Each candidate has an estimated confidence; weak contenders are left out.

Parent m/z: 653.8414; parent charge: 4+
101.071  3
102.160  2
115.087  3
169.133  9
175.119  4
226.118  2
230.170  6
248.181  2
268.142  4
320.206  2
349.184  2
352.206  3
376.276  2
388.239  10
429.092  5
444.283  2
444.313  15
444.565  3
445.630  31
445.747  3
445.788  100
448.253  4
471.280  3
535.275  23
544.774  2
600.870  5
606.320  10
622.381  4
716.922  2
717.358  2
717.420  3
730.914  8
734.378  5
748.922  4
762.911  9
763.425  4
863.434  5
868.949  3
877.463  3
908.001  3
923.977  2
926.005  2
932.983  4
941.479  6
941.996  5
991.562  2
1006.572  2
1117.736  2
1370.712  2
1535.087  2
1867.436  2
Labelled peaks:
y1 +R: 175.119
y3 +SS: 349.184
y4 +V: 448.253
y6 +SA: 606.320
y7 +Q: 734.378
y10^2 +PQE: 544.774
y17^2: 941.479
b2 +(tmt)-SA: 388.239
b3 +M(ox): 535.275
b12^2: 762.911
y7-NH3: 717.358
b3-CH4SO: 471.280
Imm-Q: 101.071
tag ion: 230.170
Assignment: (tmt)-SAM(ox)PVQQVRPGQPQEQSAVSSR [high]
Elemental formula: C105[13C]4H183N34[15N]O37S
Calculated monoisotopic mass: 2611.3339 Da
Intensity explained: 26%
Bond coverage: 9 of 21
Precursor neutral mass: 2611.336 Da
Residues whose order the peaks leave open: S1-A2, P4-V5, Q6-Q12, P13-E15, S17-A18

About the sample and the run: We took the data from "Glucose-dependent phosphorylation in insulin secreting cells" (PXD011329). Source species: Rattus norvegicus. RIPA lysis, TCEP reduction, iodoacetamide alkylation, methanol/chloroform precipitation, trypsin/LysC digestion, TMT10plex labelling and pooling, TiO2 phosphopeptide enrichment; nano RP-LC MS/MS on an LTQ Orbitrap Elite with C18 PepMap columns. Experimental condition: strain: INS-1E; material: cell lysate; medium: Krebs-Ringer bicarbonate HEPES buffer; multiplexed conditions: high glucose 16.7 mM and low glucose 2.5 mM at 5, 30 and 60 min. Proteolysis was carried out with trypsin. Acquisition was done on LTQ Orbitrap Elite.